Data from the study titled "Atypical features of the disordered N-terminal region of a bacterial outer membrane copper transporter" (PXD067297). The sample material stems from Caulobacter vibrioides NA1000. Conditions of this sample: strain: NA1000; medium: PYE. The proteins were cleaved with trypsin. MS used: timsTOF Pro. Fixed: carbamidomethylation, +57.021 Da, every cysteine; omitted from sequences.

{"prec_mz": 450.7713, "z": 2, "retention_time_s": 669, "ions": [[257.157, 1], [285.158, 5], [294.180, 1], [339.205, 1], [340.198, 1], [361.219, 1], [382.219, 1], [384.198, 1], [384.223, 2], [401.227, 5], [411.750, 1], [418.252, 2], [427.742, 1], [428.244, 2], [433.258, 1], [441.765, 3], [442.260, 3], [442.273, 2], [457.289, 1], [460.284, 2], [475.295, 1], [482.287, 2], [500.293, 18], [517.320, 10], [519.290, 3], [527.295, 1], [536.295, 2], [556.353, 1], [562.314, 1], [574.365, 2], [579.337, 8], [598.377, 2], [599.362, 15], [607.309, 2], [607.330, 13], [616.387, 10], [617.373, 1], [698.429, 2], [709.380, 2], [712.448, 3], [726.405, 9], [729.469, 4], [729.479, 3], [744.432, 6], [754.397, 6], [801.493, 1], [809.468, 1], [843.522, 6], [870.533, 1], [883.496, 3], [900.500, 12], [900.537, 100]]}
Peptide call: GNIVVSRR (99%)
Modified residues: none
Intensity explained: 65%
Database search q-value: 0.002
Protein: 30S ribosomal protein S1 (CCNA_03702, A0A0H3CCW5)
Location: 174-181
Taxon: Caulobacter vibrioides
Peak annotations:
900.537  p
500.293  y4-NH3
599.362  y5-NH3
616.387  y5
517.320  y4
843.522  y7
285.158  b3
401.227  y3-NH3
729.469  y6
442.260  p-NH3^2+
712.448  y6-NH3
441.765  p-H2O^2+
384.223  b4
418.252  y3
598.377  y5-H2O
257.157  a3
Further peaks fit a co-eluting peptide: RPQPGAFK, charge 2, m/z 450.76; its peaks: y2 294.180, b3 382.219, y5 519.290, b5 536.295, b6 607.330, b7 754.397